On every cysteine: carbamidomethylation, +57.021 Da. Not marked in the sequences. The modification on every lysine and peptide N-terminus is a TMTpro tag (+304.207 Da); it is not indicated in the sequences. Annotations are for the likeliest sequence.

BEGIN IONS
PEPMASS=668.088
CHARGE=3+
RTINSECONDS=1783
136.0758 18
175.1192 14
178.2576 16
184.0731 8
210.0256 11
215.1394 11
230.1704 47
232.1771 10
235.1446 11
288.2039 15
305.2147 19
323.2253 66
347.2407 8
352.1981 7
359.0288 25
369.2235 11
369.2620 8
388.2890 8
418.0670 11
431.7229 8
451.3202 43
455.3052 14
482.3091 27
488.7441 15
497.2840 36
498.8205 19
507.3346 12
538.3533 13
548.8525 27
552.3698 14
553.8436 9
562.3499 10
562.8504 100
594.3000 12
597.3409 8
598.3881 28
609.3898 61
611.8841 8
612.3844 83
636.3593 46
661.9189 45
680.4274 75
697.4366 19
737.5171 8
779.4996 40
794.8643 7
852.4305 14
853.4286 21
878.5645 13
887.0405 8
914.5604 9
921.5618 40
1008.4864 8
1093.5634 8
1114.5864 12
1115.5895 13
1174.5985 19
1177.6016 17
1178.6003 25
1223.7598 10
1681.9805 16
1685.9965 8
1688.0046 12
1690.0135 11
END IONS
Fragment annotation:
451.3202	y1
552.3698	y2
609.3898	y3
680.4274	y4
779.4996	y5
878.5645	y6
737.5171	b1
369.2620	b1 2+
455.3052	b3 2+
498.8205	b4 2+
562.8504	b5 2+
1223.7598	b6
612.3844	b6 2+
661.9189	b7 2+
697.4366	b8 2+
553.8436	b5-H2O 2+
305.2147	tag ion
Shortlist:
- KATSQVVAGTK, 0.99
PTMs: only the fixed ones | Chemical formula: C70[13C]21H159N17[15N]6O25 | Matched intensity: 42% | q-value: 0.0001 | Observed mass: 2001.242 Da | Stretches of unproven order: A2-T3

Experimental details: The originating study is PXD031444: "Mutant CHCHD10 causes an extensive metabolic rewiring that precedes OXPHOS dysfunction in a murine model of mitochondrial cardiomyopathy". Species: Mus musculus. Sample details: material: heart. Digestion: trypsin. Instrument and fragmentation method: Orbitrap Fusion Lumos, HCD.